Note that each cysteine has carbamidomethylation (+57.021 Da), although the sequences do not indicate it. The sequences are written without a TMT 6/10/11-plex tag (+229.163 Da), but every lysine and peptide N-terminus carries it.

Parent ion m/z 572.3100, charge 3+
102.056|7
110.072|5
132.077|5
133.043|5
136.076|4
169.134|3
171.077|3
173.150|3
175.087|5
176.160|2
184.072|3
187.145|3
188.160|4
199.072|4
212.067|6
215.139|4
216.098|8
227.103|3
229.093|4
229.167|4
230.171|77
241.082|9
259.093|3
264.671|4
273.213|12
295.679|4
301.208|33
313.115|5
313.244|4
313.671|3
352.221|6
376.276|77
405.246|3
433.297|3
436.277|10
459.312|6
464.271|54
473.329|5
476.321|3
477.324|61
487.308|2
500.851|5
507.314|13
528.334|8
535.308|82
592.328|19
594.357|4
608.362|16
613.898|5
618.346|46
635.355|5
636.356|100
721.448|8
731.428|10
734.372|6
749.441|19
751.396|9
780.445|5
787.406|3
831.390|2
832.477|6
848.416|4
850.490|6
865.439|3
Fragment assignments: 376.276 [y1]; 477.324 [y2]; 751.396 [y4]; 865.439 [y5]; 301.208 [b1]; 464.271 [b2]; 535.308 [b3]; 636.356 [b4]; 749.441 [b5]; 850.490 [b6]; 459.312 [y2-H2O]; 734.372 [y4-NH3]; 848.416 [y5-NH3]; 618.346 [b4-H2O]; 731.428 [b5-H2O]; 832.477 [b6-H2O]; 273.213 [a1]; 436.277 [a2]; 507.314 [a3]; 608.362 [a4]; 721.448 [a5]; 187.145 [internal-TI-CO]; 215.139 [internal-TI]; 216.098 [internal-TN]; 229.093 [internal-NN]; 133.043 [imm. C(cam)]; 136.076 [imm. Y]; 230.171 [whole tag]
Proposed peptides:
1. AYATITNNCTK (90%)
Chemical formula: C68[13C]8H125N17[15N]2O23S
Theoretical neutral mass: 1713.9126 Da
From protein: Titin (Ttn, A2ASS6)
Protein positions: 27033-27043
Protein's organism: Mus musculus
Measured neutral mass: 1713.908 Da

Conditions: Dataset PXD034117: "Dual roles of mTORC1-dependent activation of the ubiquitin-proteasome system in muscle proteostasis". Sample from Mus musculus. The sample: material: skeletal muscle. The peptides result from digestion with trypsin. Spectrometer: Q Exactive HF.